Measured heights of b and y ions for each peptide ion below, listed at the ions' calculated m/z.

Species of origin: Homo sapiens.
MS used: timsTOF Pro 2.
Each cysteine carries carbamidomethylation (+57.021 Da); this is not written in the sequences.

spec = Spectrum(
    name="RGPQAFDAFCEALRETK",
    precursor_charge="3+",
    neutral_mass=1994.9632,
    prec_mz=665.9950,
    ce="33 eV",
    peaks=[(359.216, 34, "y6^2"), (386.690, 44, "b7^2"), (422.209, 48, "b8^2"), (423.738, 37, "y7^2"), (439.241, 34, "b4"), (495.743, 32, "b9^2"), (503.753, 30, "y8^2"), (510.278, 40, "b5"), (533.304, 54, "y4"), (575.759, 41, "b10^2"), (577.287, 34, "y9^2"), (612.806, 53, "y10^2"), (640.280, 29, "b11^2"), (646.388, 37, "y5"), (657.347, 36, "b6"), (717.425, 39, "y6"), (743.853, 26, "y12^2"), (772.374, 72, "b7"), (810.391, 26, "b14^2"), (843.401, 32, "y14^2"), (843.411, 100, "b8"), (846.468, 91, "y7"), (874.912, 31, "b15^2"), (925.436, 25, "b16^2"), (990.479, 40, "b9"), (1006.499, 30, "y8"), (1150.510, 14, "b10"), (1153.567, 18, "y9"), (1224.604, 21, "y10"), (1279.552, 18, "b11"), (1339.631, 8, "y11")]
)

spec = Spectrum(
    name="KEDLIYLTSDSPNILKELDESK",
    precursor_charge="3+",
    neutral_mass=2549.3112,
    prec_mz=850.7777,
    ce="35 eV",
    peaks=[(363.187, 52, "y3"), (478.214, 51, "y4"), (486.256, 50, "b4"), (599.340, 91, "b5"), (643.354, 71, "y11^2"), (686.870, 72, "y12^2"), (762.403, 77, "b6"), (838.423, 66, "y15^2"), (848.436, 85, "y7"), (851.949, 89, "b15^2"), (875.487, 30, "b7"), (894.965, 88, "y16^2"), (961.520, 34, "y8"), (976.497, 23, "y17^2"), (1033.039, 55, "y18^2"), (1094.573, 38, "b19^2"), (1147.094, 48, "y20^2"), (1159.094, 100, "b20^2"), (1178.594, 49, "b10"), (1188.647, 53, "y10"), (1202.610, 78, "b21^2"), (1211.615, 86, "y21^2"), (1372.732, 45, "y12")]
)

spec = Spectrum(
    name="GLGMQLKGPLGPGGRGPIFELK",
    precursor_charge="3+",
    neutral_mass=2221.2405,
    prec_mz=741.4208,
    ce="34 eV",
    peaks=[(260.197, 50, "y2"), (359.175, 54, "b4"), (389.239, 73, "y3"), (441.747, 6, "b9^2"), (536.308, 14, "y4"), (600.317, 59, "b6"), (719.414, 82, "y14^2"), (728.412, 59, "b7"), (747.925, 23, "y15^2"), (785.434, 54, "b8"), (787.435, 36, "b17^2"), (811.972, 100, "y16^2"), (843.977, 68, "b18^2"), (868.515, 99, "y17^2"), (917.511, 48, "b19^2"), (932.544, 54, "y18^2"), (982.033, 27, "b20^2"), (995.571, 63, "b10"), (1026.575, 73, "y20^2"), (1038.575, 69, "b21^2"), (1206.666, 6, "b13"), (1419.789, 51, "b15")]
)

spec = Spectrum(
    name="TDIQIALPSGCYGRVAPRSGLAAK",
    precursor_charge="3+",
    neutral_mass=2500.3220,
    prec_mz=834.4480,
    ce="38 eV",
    peaks=[(330.166, 13, "b3"), (458.225, 62, "b4"), (571.309, 33, "b5"), (642.346, 25, "b6"), (755.430, 22, "b7"), (816.414, 9, "b15^2"), (825.431, 20, "y16^2"), (873.957, 63, "y17^2"), (930.499, 46, "y18^2"), (966.018, 100, "y19^2"), (1022.560, 3, "y20^2"), (1086.589, 36, "y21^2")]
)

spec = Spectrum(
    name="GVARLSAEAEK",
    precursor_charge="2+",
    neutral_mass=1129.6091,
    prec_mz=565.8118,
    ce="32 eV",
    peaks=[(347.193, 100, "y3"), (497.319, 60, "b5"), (584.352, 72, "b6"), (634.304, 85, "y6"), (655.389, 85, "b7"), (784.431, 50, "b8"), (855.468, 85, "b9"), (974.527, 51, "y9"), (984.511, 78, "b10")]
)

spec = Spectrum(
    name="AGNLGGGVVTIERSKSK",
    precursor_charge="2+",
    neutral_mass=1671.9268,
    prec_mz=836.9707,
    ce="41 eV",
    peaks=[(243.109, 58, "b3"), (356.193, 77, "b4"), (362.240, 100, "y3"), (470.236, 92, "b6"), (527.257, 44, "b7"), (605.373, 71, "y5"), (626.326, 35, "b8"), (725.394, 47, "b9"), (734.416, 66, "y6"), (847.500, 64, "y7"), (939.526, 84, "b11"), (948.547, 70, "y8"), (1047.616, 68, "y9"), (1068.568, 75, "b12"), (1203.706, 57, "y11"), (1260.727, 60, "y12"), (1317.749, 35, "y13")]
)

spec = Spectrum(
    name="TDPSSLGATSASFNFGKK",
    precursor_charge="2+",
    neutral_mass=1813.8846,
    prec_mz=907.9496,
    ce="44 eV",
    peaks=[(332.229, 43, "y3"), (401.167, 45, "b4"), (479.298, 43, "y4"), (488.199, 79, "b5"), (601.283, 56, "b6"), (658.304, 39, "b7"), (729.341, 49, "b8"), (740.409, 62, "y6"), (827.441, 41, "y7"), (830.389, 16, "b9"), (917.421, 34, "b10"), (985.510, 74, "y9"), (1086.558, 55, "y10"), (1157.595, 29, "y11"), (1214.616, 100, "y12"), (1327.700, 68, "y13"), (1414.733, 32, "y14"), (1483.670, 61, "b15")]
)

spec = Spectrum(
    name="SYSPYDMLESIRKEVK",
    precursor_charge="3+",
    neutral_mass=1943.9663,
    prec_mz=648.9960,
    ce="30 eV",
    peaks=[(246.181, 38, "y2"), (251.103, 32, "b2"), (338.135, 60, "b3"), (551.335, 24, "y9^2"), (616.855, 22, "y10^2"), (659.420, 21, "y5"), (674.369, 39, "y11^2"), (755.900, 35, "y12^2"), (804.427, 100, "y13^2"), (847.943, 46, "y14^2"), (850.403, 40, "b14^2"), (859.536, 6, "y7"), (988.579, 9, "y8")]
)

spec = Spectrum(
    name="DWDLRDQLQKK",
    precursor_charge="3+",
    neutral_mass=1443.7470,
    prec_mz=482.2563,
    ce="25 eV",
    peaks=[(514.814, 39, "y8^2"), (572.328, 100, "y9^2"), (644.409, 30, "y5"), (665.367, 30, "y10^2"), (686.326, 19, "b5"), (759.436, 16, "y6"), (801.353, 8, "b6")]
)

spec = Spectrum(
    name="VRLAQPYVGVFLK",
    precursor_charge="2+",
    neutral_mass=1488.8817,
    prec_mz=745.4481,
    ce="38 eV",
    peaks=[(256.177, 19, "b2"), (260.197, 58, "y2"), (407.265, 49, "y3"), (440.298, 43, "b4"), (506.334, 39, "y4"), (563.355, 32, "y5"), (568.357, 100, "b5"), (662.424, 38, "y6"), (665.409, 52, "b6"), (825.487, 77, "y7"), (828.473, 42, "b7"), (922.540, 92, "y8"), (927.541, 39, "b8"), (984.562, 72, "b9"), (1050.598, 52, "y9"), (1083.631, 49, "b10"), (1230.699, 38, "b11"), (1343.783, 45, "b12")]
)

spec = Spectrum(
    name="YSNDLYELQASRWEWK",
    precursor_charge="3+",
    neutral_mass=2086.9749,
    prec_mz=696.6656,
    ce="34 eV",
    peaks=[(251.103, 44, "b2"), (333.192, 50, "y2"), (462.235, 29, "y3"), (480.173, 41, "b4"), (545.775, 65, "y8^2"), (593.257, 53, "b5"), (602.317, 55, "y9^2"), (648.314, 27, "y4"), (666.838, 67, "y10^2"), (748.370, 97, "y11^2"), (756.320, 29, "b6"), (804.912, 49, "y12^2"), (862.426, 43, "y13^2"), (885.362, 20, "b7"), (891.447, 60, "y6"), (919.447, 100, "y14^2"), (962.484, 30, "y7"), (962.963, 46, "y15^2"), (1090.543, 33, "y8"), (1203.627, 26, "y9"), (1332.670, 24, "y10"), (1495.733, 28, "y11")]
)

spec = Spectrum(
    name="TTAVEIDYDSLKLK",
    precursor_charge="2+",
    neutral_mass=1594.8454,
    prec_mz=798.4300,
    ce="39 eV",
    peaks=[(260.197, 40, "y2"), (274.140, 57, "b3"), (373.208, 81, "b4"), (388.292, 100, "y3"), (501.376, 57, "y4"), (502.251, 61, "b5"), (588.408, 40, "y5"), (615.335, 23, "b6"), (703.435, 68, "y6"), (730.362, 43, "b7"), (866.498, 38, "y7"), (893.425, 23, "b8"), (981.525, 39, "y8"), (1008.452, 29, "b9"), (1094.609, 50, "y9"), (1095.484, 43, "b10"), (1208.568, 12, "b11"), (1223.652, 33, "y10"), (1322.720, 38, "y11"), (1393.757, 23, "y12"), (1449.747, 20, "b13")]
)

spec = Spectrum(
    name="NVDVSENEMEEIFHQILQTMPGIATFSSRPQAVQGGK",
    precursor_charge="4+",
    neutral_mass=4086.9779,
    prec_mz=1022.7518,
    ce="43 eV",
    peaks=[(280.164, 62, "y6^2"), (329.146, 100, "b3"), (428.214, 46, "b4"), (515.246, 46, "b5"), (631.336, 16, "y12^2"), (644.289, 57, "b6"), (717.378, 63, "y14^2"), (758.332, 30, "b7"), (784.431, 30, "y8"), (850.958, 51, "y17^2"), (887.374, 41, "b8"), (901.388, 56, "b15^2"), (916.478, 29, "y18^2"), (967.002, 49, "y19^2"), (1014.473, 39, "b17^2"), (1018.415, 32, "b9"), (1031.031, 33, "y20^2"), (1078.502, 31, "b18^2"), (1087.573, 49, "y21^2"), (1114.596, 22, "y11"), (1144.115, 33, "y22^2"), (1194.546, 54, "b20^2"), (1276.500, 28, "b11"), (1276.674, 58, "y24^2"), (1350.208, 44, "y25^2"), (1389.584, 30, "b12"), (1665.834, 69, "y30^2")]
)